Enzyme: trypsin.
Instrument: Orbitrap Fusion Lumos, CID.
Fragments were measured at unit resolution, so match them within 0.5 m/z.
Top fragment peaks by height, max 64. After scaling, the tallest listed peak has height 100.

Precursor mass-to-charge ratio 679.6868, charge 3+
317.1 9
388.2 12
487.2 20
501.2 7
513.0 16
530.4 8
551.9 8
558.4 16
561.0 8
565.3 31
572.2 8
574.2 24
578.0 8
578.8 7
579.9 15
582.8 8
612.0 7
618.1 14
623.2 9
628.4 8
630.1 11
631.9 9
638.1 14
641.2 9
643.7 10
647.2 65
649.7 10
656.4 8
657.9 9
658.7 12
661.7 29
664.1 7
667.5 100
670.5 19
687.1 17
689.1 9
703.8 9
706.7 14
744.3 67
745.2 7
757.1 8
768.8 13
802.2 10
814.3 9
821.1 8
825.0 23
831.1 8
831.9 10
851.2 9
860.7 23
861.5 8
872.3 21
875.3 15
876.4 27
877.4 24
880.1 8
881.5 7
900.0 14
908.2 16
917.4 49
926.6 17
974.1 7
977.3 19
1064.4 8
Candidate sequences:
1. KGDILTEGYSTQGGELALGK (prob. 0.99)
Explained intensity: 37% | Cleavages seen: 13 of 19 | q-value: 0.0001 | Observed mass: 2036.039 Da | Residues the ladder does not order: K1-G2, D3-E7, G19-K20
Peaks accounted for:
y3+	317.1
y4+	388.2
y10++	487.2
y5+	501.2
y6+	630.1
y13++	641.2
b12++	647.2
y7+	687.1
y8+	744.3
y8+ isotope	745.2
b15++	768.8
b8+	814.3
b17++	860.7
y9+	872.3
b18++	917.4
y18++	926.6
b9+	977.3
b10+	1064.4